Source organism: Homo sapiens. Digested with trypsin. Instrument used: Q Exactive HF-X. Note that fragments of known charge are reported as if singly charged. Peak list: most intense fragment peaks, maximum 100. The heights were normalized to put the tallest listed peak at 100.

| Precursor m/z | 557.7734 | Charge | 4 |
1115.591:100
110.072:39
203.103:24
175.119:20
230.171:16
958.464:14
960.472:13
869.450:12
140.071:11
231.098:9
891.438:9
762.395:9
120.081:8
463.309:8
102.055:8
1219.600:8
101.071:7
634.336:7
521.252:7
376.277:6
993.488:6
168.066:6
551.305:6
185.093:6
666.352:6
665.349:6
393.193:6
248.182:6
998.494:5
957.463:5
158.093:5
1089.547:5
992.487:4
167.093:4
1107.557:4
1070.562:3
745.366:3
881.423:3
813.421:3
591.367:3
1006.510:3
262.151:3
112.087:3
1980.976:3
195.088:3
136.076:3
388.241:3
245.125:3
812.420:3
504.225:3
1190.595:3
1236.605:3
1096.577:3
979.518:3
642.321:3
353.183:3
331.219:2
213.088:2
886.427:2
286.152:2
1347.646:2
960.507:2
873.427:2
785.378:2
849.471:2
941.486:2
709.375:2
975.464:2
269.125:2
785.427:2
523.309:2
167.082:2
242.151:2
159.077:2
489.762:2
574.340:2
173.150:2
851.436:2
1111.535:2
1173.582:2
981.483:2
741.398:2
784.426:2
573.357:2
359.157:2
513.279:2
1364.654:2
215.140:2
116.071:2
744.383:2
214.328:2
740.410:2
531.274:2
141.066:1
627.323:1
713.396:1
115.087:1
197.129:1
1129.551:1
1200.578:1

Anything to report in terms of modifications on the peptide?
No.

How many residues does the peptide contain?
Number of residues: 19.

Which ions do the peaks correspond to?
  175.119 y1 +R
  262.151 y2 +S
  393.193 y3 +M
  521.252 y4 +Q
  634.336 y5 +L
  762.395 y6 +Q
  891.438 y7 +E
  992.487 y8 +T
  1129.551 y9 +H
  231.098 b2 +TE
  1236.605 b11
  158.093 y1-NH3
  245.125 y2-NH3
  504.225 y4-NH3
  744.383 y6-H2O
  745.366 y6-NH3
  873.427 y7-H2O
  975.464 y8-NH3
  1111.535 y9-H2O
  1980.976 y17-NH3
  213.088 b2-H2O
  203.103 a2
  359.157 int TEQ
  513.279 int ELNR
  101.071 imm Q
  102.055 imm E
  110.072 imm H
  112.087 imm R-NH3

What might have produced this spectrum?
TEELNREVAGHTEQLQMSR
Confidence: secure

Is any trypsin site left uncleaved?
Missed after R6; count 1.

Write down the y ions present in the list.
y1, y2, y3, y4, y5, y6, y7, y8 and y9.

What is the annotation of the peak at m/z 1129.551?
The m/z 1129.551 peak is y9, meaning the last 9 residues (HTEQLQMSR), charge 1+.